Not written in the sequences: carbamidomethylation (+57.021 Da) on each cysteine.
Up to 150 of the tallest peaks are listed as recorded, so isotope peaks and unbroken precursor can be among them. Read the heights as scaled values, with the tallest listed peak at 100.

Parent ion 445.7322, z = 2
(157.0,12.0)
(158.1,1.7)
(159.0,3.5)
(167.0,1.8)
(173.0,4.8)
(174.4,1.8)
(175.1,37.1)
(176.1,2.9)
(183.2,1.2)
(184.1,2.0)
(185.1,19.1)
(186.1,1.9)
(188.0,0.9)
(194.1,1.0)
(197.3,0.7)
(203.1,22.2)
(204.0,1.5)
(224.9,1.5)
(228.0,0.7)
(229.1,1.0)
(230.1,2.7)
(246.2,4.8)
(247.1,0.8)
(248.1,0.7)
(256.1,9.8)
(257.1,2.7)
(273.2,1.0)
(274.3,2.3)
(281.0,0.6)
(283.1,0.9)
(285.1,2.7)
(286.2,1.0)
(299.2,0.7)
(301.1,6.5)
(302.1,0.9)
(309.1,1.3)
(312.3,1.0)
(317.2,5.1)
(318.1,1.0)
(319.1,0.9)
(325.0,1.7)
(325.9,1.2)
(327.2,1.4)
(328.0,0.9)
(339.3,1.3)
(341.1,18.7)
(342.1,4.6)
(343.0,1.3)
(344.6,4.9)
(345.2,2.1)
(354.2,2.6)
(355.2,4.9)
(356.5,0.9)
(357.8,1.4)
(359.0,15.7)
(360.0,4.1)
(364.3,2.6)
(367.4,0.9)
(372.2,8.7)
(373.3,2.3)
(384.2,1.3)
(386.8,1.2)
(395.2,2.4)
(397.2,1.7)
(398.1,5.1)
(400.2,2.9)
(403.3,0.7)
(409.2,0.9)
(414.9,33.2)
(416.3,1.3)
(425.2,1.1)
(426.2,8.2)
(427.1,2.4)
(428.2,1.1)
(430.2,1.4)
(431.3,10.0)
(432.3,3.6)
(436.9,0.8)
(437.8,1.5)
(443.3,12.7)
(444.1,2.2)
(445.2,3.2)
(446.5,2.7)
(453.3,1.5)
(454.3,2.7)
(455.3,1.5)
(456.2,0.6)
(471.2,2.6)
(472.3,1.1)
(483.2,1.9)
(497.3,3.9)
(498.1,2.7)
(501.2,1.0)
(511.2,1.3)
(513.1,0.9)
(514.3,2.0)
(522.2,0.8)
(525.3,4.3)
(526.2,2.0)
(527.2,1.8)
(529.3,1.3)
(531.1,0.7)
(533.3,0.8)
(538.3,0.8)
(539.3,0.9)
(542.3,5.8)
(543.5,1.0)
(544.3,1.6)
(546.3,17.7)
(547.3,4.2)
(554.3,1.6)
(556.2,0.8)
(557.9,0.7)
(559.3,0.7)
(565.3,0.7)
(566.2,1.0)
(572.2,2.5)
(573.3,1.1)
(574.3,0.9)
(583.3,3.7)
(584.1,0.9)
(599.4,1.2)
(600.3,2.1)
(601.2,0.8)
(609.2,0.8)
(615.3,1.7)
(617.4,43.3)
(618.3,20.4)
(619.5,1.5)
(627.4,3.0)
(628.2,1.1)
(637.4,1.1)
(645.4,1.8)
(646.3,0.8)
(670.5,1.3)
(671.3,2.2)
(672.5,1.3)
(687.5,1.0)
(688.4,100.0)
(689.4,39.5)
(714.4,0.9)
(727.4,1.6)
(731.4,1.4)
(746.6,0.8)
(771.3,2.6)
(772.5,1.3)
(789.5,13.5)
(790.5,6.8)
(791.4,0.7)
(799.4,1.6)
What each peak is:
317.2: y3 +AVK
431.3: y4 +N
546.3: y5 +D
617.4: y6 +A
688.4: y7 +A
789.5: y8 +T
395.2: y8(2+)
203.1: b2 +TT
274.3: b3 +A
345.2: b4 +A
600.3: y6-NH3
671.3: y7-NH3
771.3: y8-H2O
185.1: b2-H2O
256.1: b3-H2O
627.4: b7-H2O
175.1: a2
432.3: y4 M+1
547.3: y5 M+1
601.2: y6-NH3 M+1
618.3: y6 M+1
628.2: b7-H2O M+1
689.4: y7 M+1
772.5: y8-H2O M+1
790.5: y8 M+1
Leading candidate: TTAADNAVK (secure)
PTMs: none | Molecular formula: C36H63N11O15 | Bonds covered: 6 of 8 | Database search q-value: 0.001 | Measured neutral mass: 889.450 Da

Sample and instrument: Pooled cell aggregates bead-beaten, 30 kDa filter washed, FASP with DTT/iodoacetamide and trypsin; nanoLC C18 30 min gradient, Orbitrap Fusion Lumos positive ESI data-dependent acquisition, label-free. Conditions of this sample: organism: enrichment culture (Acetobacterium wieringae and Comamonas sp.); material: cells; medium: H2/bicarbonate minimal medium; treatment: isoprene; time: 10 days. Enzymatic digestion was performed using trypsin. The fragmentation method was HCD, and the measurements were made on Orbitrap Fusion Lumos. Expect fragment mass errors of up to 0.5 m/z.